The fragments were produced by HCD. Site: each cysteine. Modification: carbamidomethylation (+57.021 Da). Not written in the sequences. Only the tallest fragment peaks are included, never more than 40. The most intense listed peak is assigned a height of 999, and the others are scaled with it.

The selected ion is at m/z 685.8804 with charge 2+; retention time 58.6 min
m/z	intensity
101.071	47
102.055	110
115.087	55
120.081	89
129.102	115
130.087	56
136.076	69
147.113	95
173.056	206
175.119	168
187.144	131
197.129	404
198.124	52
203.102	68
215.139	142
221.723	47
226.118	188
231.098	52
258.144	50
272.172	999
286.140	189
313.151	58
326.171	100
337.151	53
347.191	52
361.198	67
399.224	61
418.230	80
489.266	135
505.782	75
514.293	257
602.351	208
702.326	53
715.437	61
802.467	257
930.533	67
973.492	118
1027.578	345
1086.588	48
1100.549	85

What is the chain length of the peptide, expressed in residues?
It has 13 residues.

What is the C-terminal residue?
The residue is lysine (K).

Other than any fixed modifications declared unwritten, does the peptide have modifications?
The answer is no.

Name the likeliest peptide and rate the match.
{"ITEPQSILAAAEK": "99%"}

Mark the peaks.
imm. Q (101.07) | imm. E (102.06) | y1-H2O (129.10) | y1-NH3 (130.09) | y1 (147.11) | a2 (187.14) | b2-H2O (197.13) | internal PQ-CO (198.12) | internal TE-CO (203.10) | b2 (215.14) | internal PQ (226.12) | internal TE (231.10) | y2-H2O (258.14) | internal PQS (313.15) | b3-H2O (326.17) | y3 (347.19) | y4 (418.23) | y5 (489.27) | y10-NH3^2 (505.78) | y10^2 (514.29) | y6 (602.35) | y7 (715.44) | y8 (802.47) | y9 (930.53) | y10 (1027.58)

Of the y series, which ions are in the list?
y1, y3, y4, y5, y6, y7, y8, y9 and y10.

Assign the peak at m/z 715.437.
mz=715.437; ion=y7; description=the last 7 residues (ILAAAEK), charge 1+

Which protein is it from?
Glutathione S-transferase kappa 1 (GSTK1, Q9Y2Q3), residues 132 to 144.

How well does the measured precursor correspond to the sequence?
m/z (calc) = 685.8799; error = +0.7 ppm.